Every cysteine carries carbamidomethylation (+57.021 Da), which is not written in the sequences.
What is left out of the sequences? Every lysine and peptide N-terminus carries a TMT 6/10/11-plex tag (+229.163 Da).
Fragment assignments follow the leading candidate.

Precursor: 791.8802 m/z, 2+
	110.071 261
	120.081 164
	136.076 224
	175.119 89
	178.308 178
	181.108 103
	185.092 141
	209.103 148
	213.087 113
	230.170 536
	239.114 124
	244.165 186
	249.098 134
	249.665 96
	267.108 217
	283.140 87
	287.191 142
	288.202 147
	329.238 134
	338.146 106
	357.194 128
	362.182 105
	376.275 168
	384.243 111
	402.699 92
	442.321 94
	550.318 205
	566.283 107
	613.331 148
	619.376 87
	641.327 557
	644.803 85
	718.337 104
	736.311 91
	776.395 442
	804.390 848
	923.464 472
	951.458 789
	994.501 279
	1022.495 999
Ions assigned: 287.191 (b1 +G), 384.243 (b2 +P), 641.327 (b4 +PC), 804.390 (b5 +Y), 951.458 (b6 +F), 1022.495 (b7 +A), 644.803 (b9++ +HE), 613.331 (a4), 776.395 (a5), 923.464 (a6), 994.501 (a7), 181.108 (AH-CO internal), 209.103 (AH internal), 239.114 (HE-CO internal), 249.098 (HE-H2O internal), 267.108 (HE internal), 338.146 (AHE internal), 736.311 (PPCYFA internal), 110.071 (imm H), 120.081 (imm F), 136.076 (imm Y), 230.170 (cleaved tag)
Shortlist:
1. GPPCYFAHELY [98%]
Mods: only the fixed ones; Formula: C72[13C]4H104N15[15N]O19S; Calculated mass: 1581.7489 Da; Error: -1.9 ppm; Matched intensity: 76%; Cleavages seen: 7 of 10; Organism: Mus musculus; Cleavage: one end was not made by the enzyme; Residues whose order the peaks leave open: P3-C4, H8-E9, L10-Y11

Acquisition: The biological source of the sample is Mus musculus. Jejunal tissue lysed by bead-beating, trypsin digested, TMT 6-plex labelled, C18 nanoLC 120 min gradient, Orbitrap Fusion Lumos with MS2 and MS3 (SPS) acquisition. Recorded for this sample: material: jejunal tissue. Digestion was done with trypsin. Instrument: Orbitrap Fusion Lumos; fragmentation: HCD.